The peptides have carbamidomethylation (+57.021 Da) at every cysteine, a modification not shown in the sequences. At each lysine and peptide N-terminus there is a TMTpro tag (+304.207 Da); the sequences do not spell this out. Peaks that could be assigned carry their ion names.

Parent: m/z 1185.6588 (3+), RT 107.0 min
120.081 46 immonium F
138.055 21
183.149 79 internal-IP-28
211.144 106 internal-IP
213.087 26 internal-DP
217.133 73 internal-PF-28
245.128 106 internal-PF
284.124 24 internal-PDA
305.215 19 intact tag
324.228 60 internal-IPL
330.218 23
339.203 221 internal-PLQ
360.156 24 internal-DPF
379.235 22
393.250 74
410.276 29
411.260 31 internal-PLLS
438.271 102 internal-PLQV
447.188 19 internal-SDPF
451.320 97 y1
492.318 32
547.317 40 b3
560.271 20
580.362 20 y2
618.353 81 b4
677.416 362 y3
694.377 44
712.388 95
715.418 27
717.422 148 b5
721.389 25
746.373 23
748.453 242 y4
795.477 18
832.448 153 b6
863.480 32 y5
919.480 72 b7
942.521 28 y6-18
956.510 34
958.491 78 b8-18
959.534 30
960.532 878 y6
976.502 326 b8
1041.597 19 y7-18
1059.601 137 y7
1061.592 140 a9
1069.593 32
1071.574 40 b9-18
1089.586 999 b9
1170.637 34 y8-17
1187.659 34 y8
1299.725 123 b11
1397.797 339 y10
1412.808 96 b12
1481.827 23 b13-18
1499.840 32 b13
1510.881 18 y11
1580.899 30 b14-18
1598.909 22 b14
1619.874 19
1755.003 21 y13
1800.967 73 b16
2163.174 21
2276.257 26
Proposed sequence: GGQAVDSGIPLLSVSDPFIPLQVPDAPEK, 99%
Chemical formula: C149[13C]14H262N34[15N]4O49
Calculated monoisotopic mass: 3553.9529 Da
Mass error: +0.5 ppm
Bonds covered: 22 of 28
Species: Rattus norvegicus
Precursor neutral mass: 3553.955 Da
Order taken from the database: G1-Q3, P10-L11, S15-D16, P17-F18, P20-L21

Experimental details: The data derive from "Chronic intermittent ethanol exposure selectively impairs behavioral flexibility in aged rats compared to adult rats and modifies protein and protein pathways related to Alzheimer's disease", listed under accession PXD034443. The sample material stems from Rattus norvegicus. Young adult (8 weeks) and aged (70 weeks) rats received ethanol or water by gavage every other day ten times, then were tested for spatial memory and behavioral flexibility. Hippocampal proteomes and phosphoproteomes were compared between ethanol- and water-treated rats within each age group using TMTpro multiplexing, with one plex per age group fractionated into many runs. Experimental condition: material: hippocampus; time: young adult (8 weeks old at start); tmt mix: ethanol gavage and water gavage rats; fraction: 4. Peptides were generated by digestion with trypsin. Measured on Q Exactive HF.